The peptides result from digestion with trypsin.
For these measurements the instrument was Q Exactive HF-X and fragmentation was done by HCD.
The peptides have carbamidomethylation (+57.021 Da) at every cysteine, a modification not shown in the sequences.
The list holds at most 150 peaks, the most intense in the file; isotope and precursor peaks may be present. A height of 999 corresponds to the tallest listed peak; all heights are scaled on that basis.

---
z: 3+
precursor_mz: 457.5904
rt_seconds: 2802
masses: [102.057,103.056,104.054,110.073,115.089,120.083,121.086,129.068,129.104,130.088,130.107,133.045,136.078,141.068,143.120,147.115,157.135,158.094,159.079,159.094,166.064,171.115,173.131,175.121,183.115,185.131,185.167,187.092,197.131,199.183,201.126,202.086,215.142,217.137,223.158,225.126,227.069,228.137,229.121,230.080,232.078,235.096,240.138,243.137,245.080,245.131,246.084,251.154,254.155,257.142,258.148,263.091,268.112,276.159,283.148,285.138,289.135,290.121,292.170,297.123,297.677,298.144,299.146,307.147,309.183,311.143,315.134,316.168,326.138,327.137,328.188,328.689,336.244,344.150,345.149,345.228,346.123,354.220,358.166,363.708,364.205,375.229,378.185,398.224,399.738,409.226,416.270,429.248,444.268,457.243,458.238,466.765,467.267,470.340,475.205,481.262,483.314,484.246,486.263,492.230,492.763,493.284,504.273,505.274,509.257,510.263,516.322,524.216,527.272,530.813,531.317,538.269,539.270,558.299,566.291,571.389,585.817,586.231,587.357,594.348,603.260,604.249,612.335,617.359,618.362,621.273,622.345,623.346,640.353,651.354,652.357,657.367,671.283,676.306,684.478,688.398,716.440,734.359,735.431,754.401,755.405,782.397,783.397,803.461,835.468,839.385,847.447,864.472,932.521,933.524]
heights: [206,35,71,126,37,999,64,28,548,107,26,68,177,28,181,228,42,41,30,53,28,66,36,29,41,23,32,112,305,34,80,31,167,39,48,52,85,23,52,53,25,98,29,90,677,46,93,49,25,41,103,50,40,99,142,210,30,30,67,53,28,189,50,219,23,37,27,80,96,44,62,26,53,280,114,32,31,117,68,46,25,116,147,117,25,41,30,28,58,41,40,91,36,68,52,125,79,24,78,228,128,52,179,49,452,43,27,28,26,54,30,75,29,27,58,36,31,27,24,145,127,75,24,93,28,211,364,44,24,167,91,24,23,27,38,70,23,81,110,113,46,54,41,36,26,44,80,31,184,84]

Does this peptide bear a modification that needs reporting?
The answer is no.

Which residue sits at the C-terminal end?
K (lysine).

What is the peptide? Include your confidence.
FYKPFAIEVEK
Chance of being right: 0.99

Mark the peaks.
102.057,E immonium
120.083,F immonium
121.086,F immonium iso1
129.104,y1-H2O
130.088,y1-NH3
130.107,y1-H2O iso1
136.078,Y immonium
147.115,y1
258.148,y2-H2O
276.159,y2
283.148,a2
309.183,y5²⁺
311.143,b2
316.168,internal-PFA
358.166,internal-EVE
375.229,y3
444.268,internal-KPFA
466.765,y8²⁺
467.267,y8²⁺ iso1
486.263,y4-H2O
504.273,y4
505.274,y4 iso1
530.813,y9²⁺
531.317,y9²⁺ iso1
558.299,internal-PFAIE
617.359,y5
618.362,y5 iso1
657.367,internal-PFAIEV
688.398,y6
754.401,b6
755.405,b6 iso1
835.468,y7
932.521,y8
933.524,y8 iso1
Looks chimeric with: ELFHIIENACK (3+, m/z 458.57): b2 243.137, y2 307.147, y3 378.185, y4 492.230, b4 527.272, y5 621.273, b5 640.353, y6 734.359, y7 847.447